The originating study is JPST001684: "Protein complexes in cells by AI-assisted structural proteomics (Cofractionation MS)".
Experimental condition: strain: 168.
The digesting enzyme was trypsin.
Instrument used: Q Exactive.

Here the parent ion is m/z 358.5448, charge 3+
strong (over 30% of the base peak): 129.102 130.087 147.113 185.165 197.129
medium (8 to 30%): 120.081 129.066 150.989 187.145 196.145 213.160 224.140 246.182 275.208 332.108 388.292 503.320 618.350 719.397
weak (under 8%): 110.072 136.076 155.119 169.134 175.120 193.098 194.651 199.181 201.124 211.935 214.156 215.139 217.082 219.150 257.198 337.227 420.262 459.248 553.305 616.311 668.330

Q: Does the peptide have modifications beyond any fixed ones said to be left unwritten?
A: No reportable modification.

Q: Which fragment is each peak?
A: 147.113 is y1 | 275.208 is y2 | 388.292 is y3 | 194.651 is y3^2+ | 503.320 is y4 | 618.350 is y5 | 719.397 is y6 | 129.102 is y1-H2O | 130.087 is y1-NH3 | 257.198 is y2-H2O | 224.140 is b2-H2O | 337.227 is b3-H2O | 553.305 is b5-H2O | 668.330 is b6-H2O | 214.156 is a2 | 187.145 is int. IT-CO | 197.129 is int. IT-H2O | 215.139 is int. IT | 217.082 is int. TD | 332.108 is int. TDD

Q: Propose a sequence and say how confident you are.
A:
#1 QIITDDIKK (prob. 99%)

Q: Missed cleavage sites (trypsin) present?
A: Uncut after K8; total 1.

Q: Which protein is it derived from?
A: Uncharacterized HTH-type transcriptional regulator YurK (yurK, O32152), residues 16 to 24.